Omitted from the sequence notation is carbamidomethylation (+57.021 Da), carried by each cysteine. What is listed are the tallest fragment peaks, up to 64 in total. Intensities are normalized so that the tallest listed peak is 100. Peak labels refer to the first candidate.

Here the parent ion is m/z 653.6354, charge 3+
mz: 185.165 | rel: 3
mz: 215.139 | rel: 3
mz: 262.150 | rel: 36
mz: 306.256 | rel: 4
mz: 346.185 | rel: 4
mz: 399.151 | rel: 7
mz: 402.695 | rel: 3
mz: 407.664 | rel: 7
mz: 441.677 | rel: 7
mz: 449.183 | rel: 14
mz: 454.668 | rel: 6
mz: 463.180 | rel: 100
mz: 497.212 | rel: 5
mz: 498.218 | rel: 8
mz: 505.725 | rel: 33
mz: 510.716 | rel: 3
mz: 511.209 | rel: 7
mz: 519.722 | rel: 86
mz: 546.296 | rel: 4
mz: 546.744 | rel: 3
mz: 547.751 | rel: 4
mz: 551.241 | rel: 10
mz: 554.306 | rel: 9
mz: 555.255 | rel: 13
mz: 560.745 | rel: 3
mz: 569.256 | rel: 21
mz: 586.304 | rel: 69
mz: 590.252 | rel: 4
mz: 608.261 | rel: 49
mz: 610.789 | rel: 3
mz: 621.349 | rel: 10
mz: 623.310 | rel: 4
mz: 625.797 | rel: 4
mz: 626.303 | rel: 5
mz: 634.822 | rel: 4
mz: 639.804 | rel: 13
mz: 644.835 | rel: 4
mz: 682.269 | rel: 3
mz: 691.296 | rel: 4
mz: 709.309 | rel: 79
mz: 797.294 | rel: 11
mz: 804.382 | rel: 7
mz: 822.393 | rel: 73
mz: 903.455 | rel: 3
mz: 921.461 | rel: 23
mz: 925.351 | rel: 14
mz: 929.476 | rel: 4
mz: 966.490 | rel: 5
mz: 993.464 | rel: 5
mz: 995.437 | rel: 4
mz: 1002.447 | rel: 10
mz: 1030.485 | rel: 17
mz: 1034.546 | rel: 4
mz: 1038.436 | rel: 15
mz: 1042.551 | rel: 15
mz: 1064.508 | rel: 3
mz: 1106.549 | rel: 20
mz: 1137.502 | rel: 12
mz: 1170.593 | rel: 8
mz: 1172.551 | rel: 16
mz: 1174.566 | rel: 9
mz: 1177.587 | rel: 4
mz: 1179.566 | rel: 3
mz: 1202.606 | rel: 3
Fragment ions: 215.139 int(LT), 262.150 y2, 399.151 b6++, 402.695 y8-H2O++, 454.668 b7-NH3++, 463.180 b7++, 510.716 b8-H2O++, 511.209 b8-NH3++, 519.722 b8++, 551.241 y5, 560.745 b9-NH3++, 569.256 b9++, 590.252 y6-H2O, 608.261 y6, 625.797 b10++, 626.303 b10++ isotope, 682.269 b5, 691.296 y7-H2O, 709.309 y7, 797.294 b6, 804.382 y8-H2O, 822.393 y8, 903.455 y9-H2O, 921.461 y9, 925.351 b7, 1034.546 y10, 1038.436 b8, 1137.502 b9
Proposed sequence: [Carbamyl]-YNHSHDQLVLTGSSDSR
Confidence in the match: very high, 99%
Chemical formula: C80H123N27O31
Calculated mass: 1957.8878 Da
Error: -1.8 ppm
Share of listed intensity explained: 63%
From protein: EARP and GARP complex-interacting protein 1 (EIPR1, Q53HC9)
Residues: 280-296
Precursor neutral mass: 1957.884 Da
Residues the ladder does not order: Y1-H5, S13-D15, S16-R17

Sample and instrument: The sample is from Homo sapiens. The sample: strain: BT-474; material: cultured breast cancer cells; extract: full proteome, hydrophilic strong anion exchange fractionation; fraction: 12. Protein digestion was performed with trypsin. The peptide ions were fragmented by HCD.